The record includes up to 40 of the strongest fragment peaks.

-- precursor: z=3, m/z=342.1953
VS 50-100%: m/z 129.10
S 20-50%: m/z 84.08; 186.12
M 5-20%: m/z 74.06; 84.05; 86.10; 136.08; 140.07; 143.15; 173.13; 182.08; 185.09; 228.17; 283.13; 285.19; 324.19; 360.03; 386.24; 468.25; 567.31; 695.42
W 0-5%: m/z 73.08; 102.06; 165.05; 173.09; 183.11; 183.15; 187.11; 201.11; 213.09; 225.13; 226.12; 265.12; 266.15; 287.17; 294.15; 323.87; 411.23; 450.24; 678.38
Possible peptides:
1. ETVKVGKTY (prob. 0.99)
Modified residues: none
Calculated mass: 1023.5601 Da
Error: +3.9 ppm
Source protein: Ribosomal RNA small subunit methyltransferase NEP1 (EMG1, Q92979)
Species: Homo sapiens
Peak assignments:
74.06: immonium T
84.05: immonium E-H2O
84.08: immonium K-NH3
102.06: a1
136.08: immonium Y
182.08: y1
213.09: b2-H2O
265.12: y2-H2O
283.13: y2
285.19: int KVG
287.17: int GKT
386.24: int VGKT
411.23: y3
450.24: y4-H2O
468.25: y4
567.31: y5
678.38: y6-NH3
695.42: y6

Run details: Biological source: Homo sapiens. Conditions of this sample: extract: MHC class I immunoprecipitated peptides. Protease treatment was omitted before the peptides were measured. The experiment used orbitrap as its mass spectrometer.